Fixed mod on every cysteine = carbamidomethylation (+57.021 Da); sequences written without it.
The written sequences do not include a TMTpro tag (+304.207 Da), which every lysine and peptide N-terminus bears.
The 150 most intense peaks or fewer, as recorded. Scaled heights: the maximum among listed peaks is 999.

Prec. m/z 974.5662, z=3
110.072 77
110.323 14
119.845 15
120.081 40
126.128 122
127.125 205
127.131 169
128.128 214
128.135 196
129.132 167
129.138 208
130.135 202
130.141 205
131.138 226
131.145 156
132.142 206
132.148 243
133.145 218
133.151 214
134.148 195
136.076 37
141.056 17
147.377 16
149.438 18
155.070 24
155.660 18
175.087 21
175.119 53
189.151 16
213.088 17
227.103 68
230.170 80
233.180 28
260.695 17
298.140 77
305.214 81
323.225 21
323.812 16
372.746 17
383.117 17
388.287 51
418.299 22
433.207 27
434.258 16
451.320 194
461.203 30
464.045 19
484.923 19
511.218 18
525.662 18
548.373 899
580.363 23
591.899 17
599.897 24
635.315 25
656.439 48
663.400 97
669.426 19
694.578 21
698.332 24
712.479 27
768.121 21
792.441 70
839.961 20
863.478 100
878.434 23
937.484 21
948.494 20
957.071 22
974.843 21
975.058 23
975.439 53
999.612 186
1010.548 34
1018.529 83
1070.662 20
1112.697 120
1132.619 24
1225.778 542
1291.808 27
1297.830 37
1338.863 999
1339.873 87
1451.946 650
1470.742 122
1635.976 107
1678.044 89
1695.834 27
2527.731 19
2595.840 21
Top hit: FKDLLLLPEAYFAEDPK, 99%
Elemental formula: C121[13C]21H220N22[15N]6O36
Calculated monoisotopic mass: 2920.6772 Da
Error: -0.1 ppm
Share of listed intensity explained: 84%
Bonds covered: 12 of 16
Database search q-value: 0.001
Protein match: Neuralized-like protein 4 (NEURL4, A0A9F2RBB8)
Observed mass: 2920.677 Da
Order taken from the database: F1-D3, P8-E9, A10-Y11
Ions assigned:
451.320	y1
548.373	y2
663.400	y3
792.441	y4
863.478	y5
1010.548	y6
1470.742	y10
999.612	b3
1112.697	b4
1225.778	b5
1338.863	b6
1451.946	b7
1678.044	b9
839.961	y12-H2O^2
213.088	internal-DP
227.103	internal-PE
298.140	internal-PEA
461.203	internal-PEAY
511.218	internal-EAYF
120.081	F immonium
136.076	Y immonium
305.214	whole tag
126.128	reporter
127.125	reporter
127.131	reporter
128.128	reporter
128.135	reporter
129.132	reporter
129.138	reporter
130.135	reporter
130.141	reporter
131.138	reporter
131.145	reporter
132.142	reporter
132.148	reporter
133.145	reporter
133.151	reporter
134.148	reporter
1339.873	b6 isotope

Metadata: Sample from Python bivittatus. The sample: material: heart ventricle tissue; mixed: pooled feeding timepoints (TMT multiplex). Proteolysis was carried out with trypsin. Instrument = Q Exactive HF-X. Fragment peaks have been charge-reduced to 1+ wherever their charge could be determined.